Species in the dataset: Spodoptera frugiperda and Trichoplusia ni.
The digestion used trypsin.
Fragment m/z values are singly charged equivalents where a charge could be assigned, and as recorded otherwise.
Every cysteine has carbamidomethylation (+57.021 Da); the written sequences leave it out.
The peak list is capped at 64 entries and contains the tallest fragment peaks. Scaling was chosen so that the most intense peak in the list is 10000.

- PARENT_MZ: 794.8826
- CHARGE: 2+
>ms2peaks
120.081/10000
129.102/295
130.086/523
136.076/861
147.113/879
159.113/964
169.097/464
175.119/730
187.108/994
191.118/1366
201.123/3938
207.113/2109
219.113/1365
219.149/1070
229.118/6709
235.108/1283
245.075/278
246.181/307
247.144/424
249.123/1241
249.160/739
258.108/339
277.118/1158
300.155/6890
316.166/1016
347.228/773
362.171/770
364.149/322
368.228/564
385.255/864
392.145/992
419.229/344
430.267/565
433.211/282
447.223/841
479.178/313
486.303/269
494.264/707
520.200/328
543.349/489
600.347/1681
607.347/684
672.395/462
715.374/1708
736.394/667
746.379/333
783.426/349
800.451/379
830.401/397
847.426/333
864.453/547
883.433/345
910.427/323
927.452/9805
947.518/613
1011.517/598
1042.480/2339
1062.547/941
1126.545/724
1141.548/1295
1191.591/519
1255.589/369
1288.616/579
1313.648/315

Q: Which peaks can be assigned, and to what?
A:
mz,ion
120.081,imm. F
316.166,b3-H2O
187.108,b2
392.145,int FED
159.113,a2
1062.547,y9-CH4SO
147.113,y1
347.228,y3
1126.545,y9
494.264,y4
607.347,y5
736.394,y6
947.518,y8-CH4SO
1011.517,y8
430.267,y4-CH4SO
864.453,y7
130.086,y1-NH3
1191.591,y10-CH4SO
543.349,y5-CH4SO
169.097,b2-H2O
672.395,y6-CH4SO
800.451,y7-CH4SO
1255.589,y10
847.426,y7-NH3
520.200,int EDFQ
364.149,int SFE
479.178,int SFED
246.181,y2
129.102,y1-H2O

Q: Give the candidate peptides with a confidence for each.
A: VSFEDFQELM(ox)TVK
Match confidence: 99%
Looks chimeric with: DLAFVDPDDNTPLR [z=2] - y1 175.119, b2 229.118, b3 300.155, y3 385.255, b4 447.223, y4 486.303, y5 600.347, y6 715.374, y7 830.401, y8 927.452, y9 1042.480, y10 1141.548, y11 1288.616